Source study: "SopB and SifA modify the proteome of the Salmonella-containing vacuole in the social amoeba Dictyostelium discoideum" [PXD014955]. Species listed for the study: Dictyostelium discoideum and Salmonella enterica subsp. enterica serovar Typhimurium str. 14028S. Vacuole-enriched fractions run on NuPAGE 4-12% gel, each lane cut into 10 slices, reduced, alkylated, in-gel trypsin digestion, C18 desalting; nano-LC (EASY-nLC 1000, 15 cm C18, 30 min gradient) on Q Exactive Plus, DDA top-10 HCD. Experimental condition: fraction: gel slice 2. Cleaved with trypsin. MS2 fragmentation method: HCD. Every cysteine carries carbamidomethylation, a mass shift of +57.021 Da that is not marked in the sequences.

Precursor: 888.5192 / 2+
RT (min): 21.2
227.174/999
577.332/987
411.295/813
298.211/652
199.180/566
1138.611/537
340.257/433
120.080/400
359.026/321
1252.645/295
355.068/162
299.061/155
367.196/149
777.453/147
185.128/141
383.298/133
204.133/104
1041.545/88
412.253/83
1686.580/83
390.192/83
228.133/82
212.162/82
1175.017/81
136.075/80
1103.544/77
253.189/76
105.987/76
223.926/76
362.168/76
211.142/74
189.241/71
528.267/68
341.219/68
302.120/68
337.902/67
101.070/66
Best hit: ILIAINPYTSLPLYGK (confidence 99%)
Modifications: none; Elemental formula: C86H138N18O22; Error: +0.3 ppm; Explained intensity: 75%; Bonds covered: 9 of 15; Residues the ladder does not order: P7-T9, S10-L11, P12-L13, G15-K16
Marked peaks:
204.133 y2
367.196 y3
577.332 y5
777.453 y7
1138.611 y10
1252.645 y11
227.174 b2
340.257 b3
411.295 b4
199.180 a2
383.298 a4
185.128 int(IA)
211.142 int(LP)
228.133 int(IN)
298.211 int(LIA)
362.168 int(PYT)
412.253 int(IAIN)
136.075 imm(Y)